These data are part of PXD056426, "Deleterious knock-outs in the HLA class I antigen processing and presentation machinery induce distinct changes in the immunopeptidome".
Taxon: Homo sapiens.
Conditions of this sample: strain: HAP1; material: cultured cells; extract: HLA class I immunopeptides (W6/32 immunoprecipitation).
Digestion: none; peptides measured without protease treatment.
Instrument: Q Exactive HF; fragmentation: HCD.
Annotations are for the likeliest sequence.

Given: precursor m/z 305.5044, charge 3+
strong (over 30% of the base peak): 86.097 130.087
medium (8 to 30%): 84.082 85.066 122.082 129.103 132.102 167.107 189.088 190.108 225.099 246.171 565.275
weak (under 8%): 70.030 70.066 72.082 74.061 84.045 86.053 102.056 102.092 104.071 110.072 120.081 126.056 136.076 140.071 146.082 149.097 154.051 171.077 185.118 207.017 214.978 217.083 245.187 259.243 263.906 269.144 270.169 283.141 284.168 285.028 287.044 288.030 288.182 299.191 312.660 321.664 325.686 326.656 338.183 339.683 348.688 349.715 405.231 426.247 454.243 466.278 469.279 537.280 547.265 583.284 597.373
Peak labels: y1 = 132.102, y2 = 245.187, y4 = 469.279, y5 = 597.373, y5++ = 299.191, y6++ = 349.715, b2 = 217.083, y7-H2O++ = 405.231, b6-H2O++ = 326.656, a2 = 189.088, internal SHL = 338.183, internal TKSH = 454.243, internal KSHL = 466.278, immonium T = 74.061, immonium E-H2O = 84.045, immonium K-NH3 = 84.082, immonium L/I = 86.097, immonium E = 102.056, immonium H = 110.072
Interpretation: SETKSHLL
Probability: 98%
Monoisotopic mass: 913.4869 Da
Error: +4.9 ppm
Share of listed intensity explained: 44%
Cleavages seen: 5 of 7
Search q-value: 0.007
Precursor neutral mass: 913.491 Da